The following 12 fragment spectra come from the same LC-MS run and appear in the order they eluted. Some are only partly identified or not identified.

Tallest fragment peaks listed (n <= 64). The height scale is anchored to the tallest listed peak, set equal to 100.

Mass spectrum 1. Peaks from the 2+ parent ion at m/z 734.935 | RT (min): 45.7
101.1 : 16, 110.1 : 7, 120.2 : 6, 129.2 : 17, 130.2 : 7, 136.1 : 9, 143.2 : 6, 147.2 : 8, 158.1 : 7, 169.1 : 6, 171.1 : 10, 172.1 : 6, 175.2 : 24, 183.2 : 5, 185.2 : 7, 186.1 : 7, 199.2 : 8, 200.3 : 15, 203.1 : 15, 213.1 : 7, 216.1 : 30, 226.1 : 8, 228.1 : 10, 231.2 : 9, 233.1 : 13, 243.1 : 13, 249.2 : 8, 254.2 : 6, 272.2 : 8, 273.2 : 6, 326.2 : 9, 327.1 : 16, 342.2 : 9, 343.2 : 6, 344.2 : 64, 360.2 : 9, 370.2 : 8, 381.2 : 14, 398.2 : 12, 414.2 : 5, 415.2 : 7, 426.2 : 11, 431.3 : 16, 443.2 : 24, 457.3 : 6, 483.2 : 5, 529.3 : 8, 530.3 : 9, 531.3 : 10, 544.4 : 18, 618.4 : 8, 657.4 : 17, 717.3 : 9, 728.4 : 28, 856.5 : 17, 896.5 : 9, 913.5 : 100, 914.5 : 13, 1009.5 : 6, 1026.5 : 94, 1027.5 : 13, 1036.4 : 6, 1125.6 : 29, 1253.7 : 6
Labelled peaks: y1-NH3+ (158.1); y1+ (175.2); b2-NH3+ (199.2); b2+ (216.1); b3-H2O+ (326.2); b3-NH3+ (327.1); y2-H2O+ (342.2); b3+ (344.2); y2+ (360.2); y3-NH3+ (414.2); a4+ (415.2); b4-NH3+ (426.2); y3+ (431.3); b4+ (443.2); y8++ (457.3); y4+ (544.4); y5+ (657.4); y6+ (728.4); y7+ (856.5); y8-NH3+ (896.5); y8+ (913.5); y8+ 13C (914.5); y9-NH3+ (1009.5); y9+ (1026.5); y9+ 13C (1027.5); y10+ (1125.6); y11+ (1253.7)
Candidate sequences:
1) TNQVLGQALLAK[Carbamidomethyl]R | 90%

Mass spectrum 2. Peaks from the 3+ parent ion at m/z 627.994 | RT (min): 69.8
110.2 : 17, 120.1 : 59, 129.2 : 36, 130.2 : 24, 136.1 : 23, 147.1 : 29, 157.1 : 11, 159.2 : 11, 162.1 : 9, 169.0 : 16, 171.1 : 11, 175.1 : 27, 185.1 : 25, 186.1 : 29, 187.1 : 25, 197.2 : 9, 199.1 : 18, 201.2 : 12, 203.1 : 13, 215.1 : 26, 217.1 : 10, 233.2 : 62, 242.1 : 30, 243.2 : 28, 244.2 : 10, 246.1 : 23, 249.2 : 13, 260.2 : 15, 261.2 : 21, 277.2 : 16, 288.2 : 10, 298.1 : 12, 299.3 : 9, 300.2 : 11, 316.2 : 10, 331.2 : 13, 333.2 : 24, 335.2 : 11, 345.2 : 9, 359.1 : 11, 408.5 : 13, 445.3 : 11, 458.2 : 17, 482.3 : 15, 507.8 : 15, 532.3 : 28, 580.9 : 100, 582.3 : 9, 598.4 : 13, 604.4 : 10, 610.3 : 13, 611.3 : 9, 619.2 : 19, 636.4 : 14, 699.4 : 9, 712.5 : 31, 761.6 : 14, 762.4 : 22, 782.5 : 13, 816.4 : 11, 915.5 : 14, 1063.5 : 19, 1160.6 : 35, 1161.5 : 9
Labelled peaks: Imm-H (110.2); Imm-F (120.1); y1-H2O+ (129.2); Imm-Y (136.1); y1+ (147.1); a2+ (233.2); y2+ (246.1); b2+ (261.2); b3-H2O+ (300.2); y3+ (345.2); y4+ (482.3); y9++ (532.3); y10++ (580.9); y5+ (619.2); y6+ (782.5); y9+ (1063.5); y10+ (1160.6); y10+ 13C (1161.5)
Candidate sequences:
1) [Acetyl]-AFGQFEPPALYHHVVK | 70%
2) none of these | 30%

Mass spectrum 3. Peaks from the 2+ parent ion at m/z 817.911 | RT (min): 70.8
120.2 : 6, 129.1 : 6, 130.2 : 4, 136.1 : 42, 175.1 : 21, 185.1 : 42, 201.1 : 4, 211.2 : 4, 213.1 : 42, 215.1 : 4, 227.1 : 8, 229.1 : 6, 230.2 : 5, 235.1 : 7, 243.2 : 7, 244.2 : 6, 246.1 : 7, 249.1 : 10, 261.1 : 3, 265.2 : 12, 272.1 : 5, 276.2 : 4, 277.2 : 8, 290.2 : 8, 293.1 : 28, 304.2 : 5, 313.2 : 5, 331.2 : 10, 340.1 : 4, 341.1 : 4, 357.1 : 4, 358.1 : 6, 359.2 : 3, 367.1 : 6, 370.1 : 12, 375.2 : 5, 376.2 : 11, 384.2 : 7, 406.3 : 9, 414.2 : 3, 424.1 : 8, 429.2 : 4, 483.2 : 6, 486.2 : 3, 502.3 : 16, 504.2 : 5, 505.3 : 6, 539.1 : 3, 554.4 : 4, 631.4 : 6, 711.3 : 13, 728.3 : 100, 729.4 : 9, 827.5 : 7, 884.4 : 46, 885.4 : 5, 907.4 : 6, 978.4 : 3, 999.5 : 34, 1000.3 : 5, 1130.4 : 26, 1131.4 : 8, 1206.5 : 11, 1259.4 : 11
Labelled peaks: Imm-Y (136.1); y1+ (175.1); a2+ (185.1); b2+ (213.1); y2-NH3+ (229.1); y2+ (246.1); b3-H2O+ (358.1); y3+ (359.2); b3+ (376.2); y7++ (414.2); y4+ (502.3); b4+ (505.3); y5+ (631.4); y6-NH3+ (711.3); y6+ (728.3); y6+ 13C (729.4); y7+ (827.5); y8+ (884.4); y8+ 13C (885.4); b8+ (907.4); y9+ (999.5); y9+ 13C (1000.3); y10+ (1130.4); y10+ 13C (1131.4); y11+ (1259.4)
Candidate sequences:
1) VLYEMDGVPEE[Methyl]LAR | 85%
2) VLYEMDGVPE[Methyl]ELAR | 5%
The fragments leave the site open.

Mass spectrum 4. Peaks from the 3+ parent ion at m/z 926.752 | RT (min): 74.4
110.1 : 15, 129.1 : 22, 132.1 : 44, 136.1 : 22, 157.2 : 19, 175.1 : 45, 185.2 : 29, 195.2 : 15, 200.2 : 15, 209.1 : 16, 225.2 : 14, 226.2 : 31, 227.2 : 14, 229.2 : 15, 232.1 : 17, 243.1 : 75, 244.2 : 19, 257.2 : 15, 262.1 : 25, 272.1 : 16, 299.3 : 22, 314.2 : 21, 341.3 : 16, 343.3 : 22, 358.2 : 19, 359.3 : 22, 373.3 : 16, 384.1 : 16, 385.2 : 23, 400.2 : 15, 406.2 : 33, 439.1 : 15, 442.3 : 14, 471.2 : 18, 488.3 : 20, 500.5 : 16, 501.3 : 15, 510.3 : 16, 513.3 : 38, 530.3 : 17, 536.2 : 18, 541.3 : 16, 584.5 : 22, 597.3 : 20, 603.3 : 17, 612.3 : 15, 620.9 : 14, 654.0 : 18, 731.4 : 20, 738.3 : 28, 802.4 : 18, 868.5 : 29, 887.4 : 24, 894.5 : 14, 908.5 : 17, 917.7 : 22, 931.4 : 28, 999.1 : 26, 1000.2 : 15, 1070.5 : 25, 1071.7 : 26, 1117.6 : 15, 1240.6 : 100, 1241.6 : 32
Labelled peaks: Imm-H (110.1); Imm-Y (136.1); y1+ (175.1); b2+ (243.1); y3-H2O+ (341.3); y3+ (359.3); b3+ (406.2); y4-NH3+ (471.2); y4+ (488.3); y8++ (500.5); y5+ (603.3); y6+ or b13-H2O++ (731.4); y7+ (868.5); y15++ (887.4); y9+ (1070.5); y19++ (1071.7)
Candidate sequences:
1) NQYETGAQLTDEEIDAMHQDELAR at M+1 | 99%

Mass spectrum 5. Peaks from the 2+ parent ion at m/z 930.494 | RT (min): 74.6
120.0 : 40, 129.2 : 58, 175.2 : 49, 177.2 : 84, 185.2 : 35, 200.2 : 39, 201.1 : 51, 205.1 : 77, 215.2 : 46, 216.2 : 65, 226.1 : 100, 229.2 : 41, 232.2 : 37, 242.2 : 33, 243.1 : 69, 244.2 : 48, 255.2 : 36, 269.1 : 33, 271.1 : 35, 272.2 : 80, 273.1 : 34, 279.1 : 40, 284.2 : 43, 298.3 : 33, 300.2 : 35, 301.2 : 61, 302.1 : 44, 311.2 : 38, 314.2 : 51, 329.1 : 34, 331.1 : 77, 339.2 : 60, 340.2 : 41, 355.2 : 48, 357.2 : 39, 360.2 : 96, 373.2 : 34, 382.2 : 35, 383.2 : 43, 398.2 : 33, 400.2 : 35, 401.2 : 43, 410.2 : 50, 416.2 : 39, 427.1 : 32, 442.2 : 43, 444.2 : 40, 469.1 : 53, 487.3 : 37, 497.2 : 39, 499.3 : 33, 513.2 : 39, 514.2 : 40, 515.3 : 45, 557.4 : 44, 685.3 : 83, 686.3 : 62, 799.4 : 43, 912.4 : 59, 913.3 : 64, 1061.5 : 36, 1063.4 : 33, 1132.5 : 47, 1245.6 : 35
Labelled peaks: Imm-F (120.0); a2+ (177.2); b2+ (205.1); y3+ (360.2); b4-NH3+ (373.2); b5+ (487.3); y6+ (685.3); b8+ (799.4); b10+ (1061.5)
Candidate sequences:
1) GFGQPQLAMMLPLDGRK at M+1 | 25%
2) none of these | 75%

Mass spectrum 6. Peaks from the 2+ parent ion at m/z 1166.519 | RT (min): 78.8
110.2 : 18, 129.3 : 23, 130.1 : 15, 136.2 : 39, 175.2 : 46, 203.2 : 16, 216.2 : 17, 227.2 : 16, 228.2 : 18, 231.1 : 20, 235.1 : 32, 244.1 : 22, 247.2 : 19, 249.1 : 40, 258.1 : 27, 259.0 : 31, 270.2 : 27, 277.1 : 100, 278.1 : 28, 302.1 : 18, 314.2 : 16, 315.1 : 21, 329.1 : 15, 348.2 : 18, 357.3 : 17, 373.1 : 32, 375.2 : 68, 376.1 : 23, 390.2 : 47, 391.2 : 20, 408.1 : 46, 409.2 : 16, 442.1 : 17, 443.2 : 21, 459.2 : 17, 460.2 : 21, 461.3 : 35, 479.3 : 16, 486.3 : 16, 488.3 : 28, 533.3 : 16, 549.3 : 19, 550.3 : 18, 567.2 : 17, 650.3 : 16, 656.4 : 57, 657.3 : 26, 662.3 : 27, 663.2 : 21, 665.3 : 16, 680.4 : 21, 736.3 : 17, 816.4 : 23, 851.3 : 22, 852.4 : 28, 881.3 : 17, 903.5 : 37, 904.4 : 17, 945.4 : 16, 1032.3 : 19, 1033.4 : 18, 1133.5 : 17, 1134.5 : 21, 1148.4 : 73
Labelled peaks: y1+ (175.2); a2+ (249.1); b2-H2O+ (259.0); y2-H2O+ (270.2); b2+ (277.1); y3+ (375.2); y3+ 13C (376.1); b3+ (408.1); b3+ 13C (409.2); a4+ (479.3); y4+ (488.3); y10++ (567.2); y6+ (656.4); y6+ 13C (657.3); a7+ (736.3); y7+ (816.4); a8+ (851.3); y8+ (903.5); y8+ 13C (904.4); y10+ (1133.5)
Candidate sequences:
1) EFMVAGEDN[Deamidated]GFTESC[Carbamidomethyl]PALSLR at M+1 | 90%

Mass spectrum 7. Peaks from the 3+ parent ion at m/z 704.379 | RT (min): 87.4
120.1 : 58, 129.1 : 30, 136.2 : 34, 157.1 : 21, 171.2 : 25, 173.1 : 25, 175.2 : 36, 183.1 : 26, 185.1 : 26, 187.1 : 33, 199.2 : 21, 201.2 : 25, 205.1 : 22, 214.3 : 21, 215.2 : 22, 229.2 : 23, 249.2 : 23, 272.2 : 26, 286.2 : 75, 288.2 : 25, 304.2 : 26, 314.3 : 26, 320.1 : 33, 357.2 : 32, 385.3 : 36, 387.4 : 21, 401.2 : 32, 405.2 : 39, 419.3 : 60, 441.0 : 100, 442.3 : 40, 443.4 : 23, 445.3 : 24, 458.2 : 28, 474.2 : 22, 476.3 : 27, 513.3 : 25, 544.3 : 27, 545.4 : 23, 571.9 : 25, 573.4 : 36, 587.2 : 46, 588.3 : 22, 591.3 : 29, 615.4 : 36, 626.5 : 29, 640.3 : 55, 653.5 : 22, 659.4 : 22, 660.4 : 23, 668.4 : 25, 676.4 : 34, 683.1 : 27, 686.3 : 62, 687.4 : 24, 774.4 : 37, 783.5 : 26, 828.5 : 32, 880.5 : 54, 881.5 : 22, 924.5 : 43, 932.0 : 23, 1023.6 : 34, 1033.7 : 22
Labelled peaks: Imm-F (120.1); y1-H2O+ (157.1); y1+ (175.2); a2+ (187.1); b2+ (215.2); y2+ (288.2); y8++ (441.0); y4+ (474.2); y5+ (573.4); y6-H2O+ (668.4); y6+ (686.3); y6+ 13C (687.4); y7+ (783.5); y8+ (880.5); y8+ 13C (881.5)
Candidate sequences:
1) ITLEQGQPSFEPPLVGEIR at M+1 | 90%

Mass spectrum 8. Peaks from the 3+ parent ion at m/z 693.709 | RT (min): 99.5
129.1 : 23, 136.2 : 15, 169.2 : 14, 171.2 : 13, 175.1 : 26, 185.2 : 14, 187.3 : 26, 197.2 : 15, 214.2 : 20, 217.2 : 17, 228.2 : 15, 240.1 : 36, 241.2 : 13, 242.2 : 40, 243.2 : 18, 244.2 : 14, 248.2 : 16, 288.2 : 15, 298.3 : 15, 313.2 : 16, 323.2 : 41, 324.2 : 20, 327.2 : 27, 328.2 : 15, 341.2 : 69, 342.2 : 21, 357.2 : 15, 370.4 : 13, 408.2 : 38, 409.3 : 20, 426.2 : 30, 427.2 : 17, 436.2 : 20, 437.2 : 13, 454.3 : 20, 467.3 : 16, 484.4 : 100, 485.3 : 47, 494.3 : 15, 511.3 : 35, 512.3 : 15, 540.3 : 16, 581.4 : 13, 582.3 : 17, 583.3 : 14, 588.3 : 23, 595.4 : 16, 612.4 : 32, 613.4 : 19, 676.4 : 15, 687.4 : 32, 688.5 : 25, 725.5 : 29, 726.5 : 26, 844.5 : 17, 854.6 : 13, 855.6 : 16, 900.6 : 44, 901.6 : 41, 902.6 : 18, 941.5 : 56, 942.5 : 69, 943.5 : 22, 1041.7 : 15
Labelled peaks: y1+ (175.1); b2+ (240.1); y2+ (288.2); a3+ (313.2); b3-H2O+ (323.2); b3+ (341.2); a4+ (426.2); b4-H2O+ (436.2); b4+ (454.3); y4+ (484.4); b5-NH3+ (494.3); b5+ (511.3); b5+ 13C (512.3); b6+ (582.3); y5-NH3+ (595.4); y5+ (612.4); y6+ (725.5); y7+ (854.6); y8+ (941.5)
Candidate sequences:
1) QQ[Ammonia-loss]TIGALQDTVSELQPVLR | 40%
2) Q[Ammonia-loss]QTIGALQDTVSELQPVLR | 20%
3) QQTIGALQ[Ammonia-loss]DTVSELQPVLR | 10%
4) none of these | 30%
The fragments leave the site open.

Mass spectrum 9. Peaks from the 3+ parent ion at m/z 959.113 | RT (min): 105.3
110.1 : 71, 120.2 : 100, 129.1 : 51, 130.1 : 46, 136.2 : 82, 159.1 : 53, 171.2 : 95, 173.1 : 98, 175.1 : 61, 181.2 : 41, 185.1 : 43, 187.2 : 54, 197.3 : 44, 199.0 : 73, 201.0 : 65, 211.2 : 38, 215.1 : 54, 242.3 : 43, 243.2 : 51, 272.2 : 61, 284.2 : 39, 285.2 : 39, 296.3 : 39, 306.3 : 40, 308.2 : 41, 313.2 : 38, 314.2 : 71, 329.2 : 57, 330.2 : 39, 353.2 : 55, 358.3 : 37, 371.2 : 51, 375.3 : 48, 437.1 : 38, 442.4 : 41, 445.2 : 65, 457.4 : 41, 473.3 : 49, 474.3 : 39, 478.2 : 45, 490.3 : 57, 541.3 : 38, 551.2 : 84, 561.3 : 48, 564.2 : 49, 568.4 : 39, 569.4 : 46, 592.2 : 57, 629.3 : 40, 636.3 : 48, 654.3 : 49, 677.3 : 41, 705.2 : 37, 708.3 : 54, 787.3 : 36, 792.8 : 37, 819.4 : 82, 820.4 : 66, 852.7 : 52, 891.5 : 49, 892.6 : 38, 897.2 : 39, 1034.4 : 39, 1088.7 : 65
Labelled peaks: Imm-H (110.1); Imm-F (120.2); y1+ (175.1); y3+ (375.3); y5+ (561.3); y6+ (708.3); y14++ (792.8); y18++ (1088.7)
Candidate sequences:
1) ESDGPTLFC[Carbamidomethyl]FHPASGFAW[Dioxidation]QFSVLSR | 35%
2) none of these | 65%

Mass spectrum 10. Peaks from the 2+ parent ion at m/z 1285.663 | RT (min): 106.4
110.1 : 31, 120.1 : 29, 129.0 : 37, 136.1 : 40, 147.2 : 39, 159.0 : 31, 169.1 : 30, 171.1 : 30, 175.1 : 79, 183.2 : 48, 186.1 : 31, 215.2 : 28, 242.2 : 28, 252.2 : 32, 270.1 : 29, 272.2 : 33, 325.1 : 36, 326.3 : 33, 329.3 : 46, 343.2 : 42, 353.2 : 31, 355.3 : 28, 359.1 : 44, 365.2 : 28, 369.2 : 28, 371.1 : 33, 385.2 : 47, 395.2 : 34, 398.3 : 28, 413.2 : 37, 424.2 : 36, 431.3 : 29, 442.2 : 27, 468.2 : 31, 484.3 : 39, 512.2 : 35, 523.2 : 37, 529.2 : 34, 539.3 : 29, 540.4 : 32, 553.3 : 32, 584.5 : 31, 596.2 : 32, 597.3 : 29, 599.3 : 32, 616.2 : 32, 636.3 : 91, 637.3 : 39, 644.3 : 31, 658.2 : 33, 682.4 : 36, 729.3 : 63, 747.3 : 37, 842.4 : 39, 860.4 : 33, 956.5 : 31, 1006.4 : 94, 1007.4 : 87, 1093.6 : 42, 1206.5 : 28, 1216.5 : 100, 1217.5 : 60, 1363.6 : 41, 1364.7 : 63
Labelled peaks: Imm-H (110.1); Imm-F (120.1); y1+ (175.1); a2+ (186.1); b4+ (442.2); y4+ (523.2); a5+ (529.2); b5-H2O+ (539.3); y5+ (636.3); y5+ 13C (637.3); b6+ (658.2); y12++ (682.4); b7+ (729.3); b8+ (842.4); b9+ or y17++ (956.5); y9+ (1006.4); b10+ (1093.6); b11+ (1206.5); y11+ (1216.5); y11+ 13C (1217.5); y12+ (1363.6)
Candidate sequences:
1) VNDLDTALNHIFPLPTGDIFSNR at M+1 | 99%

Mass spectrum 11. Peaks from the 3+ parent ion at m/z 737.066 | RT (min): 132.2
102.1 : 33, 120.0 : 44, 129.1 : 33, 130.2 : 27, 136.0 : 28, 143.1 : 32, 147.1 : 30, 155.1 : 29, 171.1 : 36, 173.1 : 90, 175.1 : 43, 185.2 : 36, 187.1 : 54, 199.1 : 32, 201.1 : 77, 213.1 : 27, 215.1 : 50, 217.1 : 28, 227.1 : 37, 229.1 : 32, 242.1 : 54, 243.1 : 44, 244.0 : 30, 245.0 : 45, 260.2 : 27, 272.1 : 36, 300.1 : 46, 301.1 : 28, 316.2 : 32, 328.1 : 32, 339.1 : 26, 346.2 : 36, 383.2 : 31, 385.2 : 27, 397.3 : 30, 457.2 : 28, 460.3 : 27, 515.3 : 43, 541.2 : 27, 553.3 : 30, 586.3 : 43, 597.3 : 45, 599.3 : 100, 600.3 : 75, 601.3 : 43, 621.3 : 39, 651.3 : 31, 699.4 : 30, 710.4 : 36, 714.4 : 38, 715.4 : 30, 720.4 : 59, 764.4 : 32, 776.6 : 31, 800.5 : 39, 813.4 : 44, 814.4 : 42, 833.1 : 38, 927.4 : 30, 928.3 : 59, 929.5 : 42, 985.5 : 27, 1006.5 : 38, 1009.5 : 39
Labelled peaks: a2+ (143.1); b2+ (171.1); y1+ (175.1); b3+ (242.1); b5+ (457.2); y5+ (599.3); y6+ (714.4); y7+ (813.4)
Candidate sequences:
1) VAASQGVELGAGIEIVDPEVVR at M+1 | 45%
2) VAASQ[Deamidated]GVELGAGIEIVDPEVVR | 35%
3) none of these | 20%
Deamidation and a 13C precursor both add about 1 Da.

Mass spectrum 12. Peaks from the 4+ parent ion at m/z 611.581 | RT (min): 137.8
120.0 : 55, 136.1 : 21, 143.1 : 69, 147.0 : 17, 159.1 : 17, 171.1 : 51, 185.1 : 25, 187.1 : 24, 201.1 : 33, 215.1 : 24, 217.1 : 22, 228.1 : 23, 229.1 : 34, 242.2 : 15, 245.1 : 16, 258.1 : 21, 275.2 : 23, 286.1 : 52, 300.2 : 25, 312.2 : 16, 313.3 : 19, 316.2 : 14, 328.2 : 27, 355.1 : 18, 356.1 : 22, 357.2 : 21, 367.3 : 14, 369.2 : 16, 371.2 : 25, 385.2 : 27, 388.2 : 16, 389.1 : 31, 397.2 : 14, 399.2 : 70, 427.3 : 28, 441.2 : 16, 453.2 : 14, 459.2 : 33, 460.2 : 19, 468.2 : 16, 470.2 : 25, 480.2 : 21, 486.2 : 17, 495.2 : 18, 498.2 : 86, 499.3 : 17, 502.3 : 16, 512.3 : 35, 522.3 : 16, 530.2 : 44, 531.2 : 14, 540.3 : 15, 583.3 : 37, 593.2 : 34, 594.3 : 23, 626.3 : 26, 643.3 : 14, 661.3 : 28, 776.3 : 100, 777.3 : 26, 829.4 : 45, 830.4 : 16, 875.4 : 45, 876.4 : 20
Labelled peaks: Imm-F (120.0); a2+ (143.1); y1+ (147.0); b2+ (171.1); a3+ or y2-NH3+ (258.1); y2+ (275.2); b3+ (286.1); y3-NH3+ or a4+ (371.2); y3+ (388.2); b4+ (399.2); y4-H2O+ (441.2); y4+ (459.2); a5+ (470.2); b5-H2O+ (480.2); b5+ (498.2); b5+ 13C (499.3); y5-H2O+ (512.3); y5+ (530.2); y5+ 13C (531.2); b6+ (626.3); y6-H2O+ (643.3); y6+ (661.3); y7+ (776.3); y7+ 13C (777.3); y8+ (875.4); y8+ 13C (876.4)
Candidate sequences:
1) AVDLVQPFVEGLADIVDMAAIQK at M+1 | 99%

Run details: The sample was obtained from Salmonella phage SPN3US. Conditions of this sample: material: cells; medium: M9CA medium with glucose. Protease for the digest: trypsin. Data were collected on Orbitrap Fusion Lumos. Fragment tolerance: 0.5 m/z.